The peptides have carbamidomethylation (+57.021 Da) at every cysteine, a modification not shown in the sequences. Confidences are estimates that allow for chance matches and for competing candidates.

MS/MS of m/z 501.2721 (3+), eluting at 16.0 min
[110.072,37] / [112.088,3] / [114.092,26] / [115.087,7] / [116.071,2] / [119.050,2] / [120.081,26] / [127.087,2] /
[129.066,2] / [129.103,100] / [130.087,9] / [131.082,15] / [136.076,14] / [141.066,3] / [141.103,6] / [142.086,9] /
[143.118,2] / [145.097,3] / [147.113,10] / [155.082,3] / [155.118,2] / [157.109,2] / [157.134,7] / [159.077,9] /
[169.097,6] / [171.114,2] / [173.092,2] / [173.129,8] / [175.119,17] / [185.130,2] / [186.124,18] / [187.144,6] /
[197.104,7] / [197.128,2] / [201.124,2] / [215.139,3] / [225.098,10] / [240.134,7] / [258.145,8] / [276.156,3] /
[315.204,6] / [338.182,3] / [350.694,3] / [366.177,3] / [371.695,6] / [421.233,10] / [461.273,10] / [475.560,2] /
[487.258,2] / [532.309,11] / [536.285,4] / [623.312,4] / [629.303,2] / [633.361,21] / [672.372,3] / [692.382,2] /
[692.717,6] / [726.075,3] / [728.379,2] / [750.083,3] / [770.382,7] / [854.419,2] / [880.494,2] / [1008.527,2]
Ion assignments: {"147.113": "y1", "276.156": "y2", "461.273": "y4", "532.309": "y5", "633.361": "y6", "1008.527": "y9", "142.086": "b1", "366.177": "b3", "623.312": "b5", "770.382": "b6", "129.103": "y1-H2O", "130.087": "y1-NH3", "258.145": "y2-H2O", "114.092": "a1", "201.124": "a2", "338.182": "a3", "110.072": "H immonium", "120.081": "F immonium"}
Sequence: (+42.01)-VSHKEFVTAGKEK
ID confidence: 0.99
Molecular formula: C67H108N18O21 | Theoretical neutral mass: 1500.7936 Da | Matched intensity: 55% | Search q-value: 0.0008 | Observed mass: 1500.794 Da | Residues whose order the peaks leave open: S2-H3, G10-K11

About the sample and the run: The material is from Salmo salar. Recorded for this sample: material: skin mucus; time: 7 weeks of feeding. Peptides were produced with trypsin as the protease. For these measurements the instrument was Q Exactive and fragmentation was done by HCD.